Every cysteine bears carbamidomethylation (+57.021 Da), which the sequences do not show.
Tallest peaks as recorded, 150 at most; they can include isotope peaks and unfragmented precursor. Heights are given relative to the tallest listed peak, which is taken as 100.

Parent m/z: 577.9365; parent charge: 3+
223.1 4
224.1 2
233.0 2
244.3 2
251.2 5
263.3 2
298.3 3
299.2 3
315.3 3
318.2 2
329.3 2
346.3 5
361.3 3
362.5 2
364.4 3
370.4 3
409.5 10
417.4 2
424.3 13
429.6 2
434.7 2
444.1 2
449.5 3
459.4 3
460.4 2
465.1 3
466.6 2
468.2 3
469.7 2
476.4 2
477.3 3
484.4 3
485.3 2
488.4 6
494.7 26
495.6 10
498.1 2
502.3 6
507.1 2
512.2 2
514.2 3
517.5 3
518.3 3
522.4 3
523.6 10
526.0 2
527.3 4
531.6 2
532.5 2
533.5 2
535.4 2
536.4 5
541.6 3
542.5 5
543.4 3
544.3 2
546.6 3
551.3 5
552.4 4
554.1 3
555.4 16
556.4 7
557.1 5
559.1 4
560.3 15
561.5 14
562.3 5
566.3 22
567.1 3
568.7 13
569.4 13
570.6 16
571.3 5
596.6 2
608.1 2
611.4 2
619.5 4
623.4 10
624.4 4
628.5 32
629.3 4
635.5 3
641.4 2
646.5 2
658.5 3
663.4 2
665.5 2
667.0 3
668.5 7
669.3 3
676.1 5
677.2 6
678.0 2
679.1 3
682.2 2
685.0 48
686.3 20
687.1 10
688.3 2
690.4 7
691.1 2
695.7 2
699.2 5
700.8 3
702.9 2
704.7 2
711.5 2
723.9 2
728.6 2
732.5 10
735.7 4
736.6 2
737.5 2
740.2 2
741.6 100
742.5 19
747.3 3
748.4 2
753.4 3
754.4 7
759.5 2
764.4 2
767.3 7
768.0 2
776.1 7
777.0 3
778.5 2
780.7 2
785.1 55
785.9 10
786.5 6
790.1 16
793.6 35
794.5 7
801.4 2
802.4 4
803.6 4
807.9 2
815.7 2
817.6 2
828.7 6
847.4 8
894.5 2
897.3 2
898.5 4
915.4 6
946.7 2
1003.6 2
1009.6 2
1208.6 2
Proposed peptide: YSLLDHGEGHFDVDK 99%
Modified residues: none; Chemical formula: C77H110N20O26; Calculated monoisotopic mass: 1730.7900 Da; Explained intensity: 44%; Bond coverage: 10 of 14; Source protein: FAT atypical cadherin 1 (Fat1, A0A1L1SQU7); Protein's organism: Mus musculus
Peak identities: 223.1: a2, 251.2: b2, 361.3: y3, 409.5: y7++, 476.4: y4, 477.3: b4, 494.7: y13+++, 523.6: y14+++ or b14-H2O+++, 555.4: b10++, 570.6: y10++, 623.4: y5, 624.4: y5 13C, 628.5: y11++, 685.0: y12++, 686.3: b12++, 732.5: y13-H2O++, 741.6: y13++, 785.1: y14++, 793.6: b14++, 915.4: b8

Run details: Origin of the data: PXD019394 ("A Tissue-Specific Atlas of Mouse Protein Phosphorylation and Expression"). The specimen is from Mus musculus. Conditions of this sample: run type: fraction series; material: brain; extract: whole proteome, in-gel tryptic digest; fraction: 1. Cleavage enzyme: trypsin. Instrument: LTQ Orbitrap (fragmentation by CID). Fragment masses are of low resolution, good to about 0.5 m/z.